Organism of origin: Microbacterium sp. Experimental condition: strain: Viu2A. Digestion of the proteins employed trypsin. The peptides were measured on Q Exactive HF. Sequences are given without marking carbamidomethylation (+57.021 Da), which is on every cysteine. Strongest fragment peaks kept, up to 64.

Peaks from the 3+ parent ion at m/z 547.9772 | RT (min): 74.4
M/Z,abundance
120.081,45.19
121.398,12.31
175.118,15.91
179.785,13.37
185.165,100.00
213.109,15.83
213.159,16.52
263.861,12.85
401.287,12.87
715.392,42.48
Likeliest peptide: LVIERDDEGTLILR
ID confidence: low
Neutral mass: 1640.910 Da
Fragment annotation: 185.165 is a2, 715.392 is y12 2+, 213.159 is b2, 175.118 is y1, 401.287 is y3